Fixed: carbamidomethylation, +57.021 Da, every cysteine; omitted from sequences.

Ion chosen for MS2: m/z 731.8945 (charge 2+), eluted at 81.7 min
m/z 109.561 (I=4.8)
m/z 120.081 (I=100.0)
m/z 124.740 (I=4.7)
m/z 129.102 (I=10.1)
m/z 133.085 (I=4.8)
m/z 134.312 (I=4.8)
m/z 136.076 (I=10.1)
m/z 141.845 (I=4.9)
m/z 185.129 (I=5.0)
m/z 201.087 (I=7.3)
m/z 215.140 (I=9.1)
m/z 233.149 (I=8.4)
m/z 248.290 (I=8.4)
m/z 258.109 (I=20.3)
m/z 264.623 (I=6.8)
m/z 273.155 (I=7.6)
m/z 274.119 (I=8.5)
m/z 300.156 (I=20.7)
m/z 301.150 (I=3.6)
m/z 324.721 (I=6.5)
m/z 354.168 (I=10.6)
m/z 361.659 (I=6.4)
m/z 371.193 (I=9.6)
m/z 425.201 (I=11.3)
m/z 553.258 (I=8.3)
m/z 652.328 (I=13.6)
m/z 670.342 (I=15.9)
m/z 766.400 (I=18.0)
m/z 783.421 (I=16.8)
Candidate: QELAEVLFGSGVIT (90%)
Modifications: none | Molecular formula: C66H107N15O22 | Theoretical neutral mass: 1461.7715 Da | Bond coverage: 5 of 13 | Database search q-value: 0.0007 | Source protein: ATPase (FUT82_06425, A0A0B7GVU4) | Position in protein: 195-208 | Neutral mass: 1461.774 Da | Order not shown by the fragments: Q1-E2, A4-V6, F8-V12, I13-T14
Peak labels: 120.081: immonium F; 185.129: int LA; 201.087: int AE; 215.140: y2-H2O; 233.149: y2; 258.109: b2; 300.156: int AEV; 301.150: int GSGV; 354.168: b3-NH3; 371.193: b3; 425.201: b4-NH3; 553.258: b5-H2O; 652.328: b6-H2O; 670.342: b6; 766.400: b7-NH3; 783.421: b7

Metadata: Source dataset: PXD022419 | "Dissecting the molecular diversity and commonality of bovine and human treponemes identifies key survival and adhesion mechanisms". Conditions of this sample: material: cell pellet. The peptides come from proteins digested with trypsin. What were the spectra measured on? Q Exactive.